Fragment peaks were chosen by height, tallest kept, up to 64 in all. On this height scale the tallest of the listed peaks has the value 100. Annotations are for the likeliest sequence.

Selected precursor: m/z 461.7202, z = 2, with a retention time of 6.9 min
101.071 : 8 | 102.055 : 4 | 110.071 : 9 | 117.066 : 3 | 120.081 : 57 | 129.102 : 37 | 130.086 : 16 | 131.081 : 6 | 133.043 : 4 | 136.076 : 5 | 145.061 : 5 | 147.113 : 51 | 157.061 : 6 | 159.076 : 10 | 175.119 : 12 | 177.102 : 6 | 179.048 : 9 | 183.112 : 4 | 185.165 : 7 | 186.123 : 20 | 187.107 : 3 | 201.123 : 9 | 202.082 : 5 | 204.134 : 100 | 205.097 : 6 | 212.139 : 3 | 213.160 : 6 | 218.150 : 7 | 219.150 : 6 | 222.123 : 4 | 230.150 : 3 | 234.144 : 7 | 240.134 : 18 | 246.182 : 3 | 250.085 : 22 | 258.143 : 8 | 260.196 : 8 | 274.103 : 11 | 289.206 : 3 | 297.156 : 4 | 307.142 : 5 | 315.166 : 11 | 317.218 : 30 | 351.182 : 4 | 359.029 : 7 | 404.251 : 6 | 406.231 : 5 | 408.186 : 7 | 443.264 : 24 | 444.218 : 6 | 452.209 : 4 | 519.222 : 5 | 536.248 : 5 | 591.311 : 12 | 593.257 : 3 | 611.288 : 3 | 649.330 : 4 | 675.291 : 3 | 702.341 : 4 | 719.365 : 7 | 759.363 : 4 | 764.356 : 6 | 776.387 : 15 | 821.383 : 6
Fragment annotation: 147.113 (y1 +K), 307.142 (y2 +C[Carbamidomethyl]), 408.186 (y3 +T), 536.248 (y4 +Q), 649.330 (y5 +I), 764.356 (y6 +D), 821.383 (y7 +G), 159.076 (b2 +TG), 274.103 (b3 +D), 129.102 (y1-H2O), 130.086 (y1-NH3), 519.222 (y4-NH3), 131.081 (a2), 101.071 (imm Q), 133.043 (imm C(cam))
First choice: TGDIQTC[Carbamidomethyl]K (confidence 99%)
Formula: C36H63N11O15S; Theoretical neutral mass: 921.4226 Da; Precursor mass error: +3.5 ppm; Share of listed intensity explained: 26%; Order taken from the database: none

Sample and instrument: Taxon: Arabidopsis thaliana. The proteins underwent trypsin digestion. Instrument: LTQ, HCD.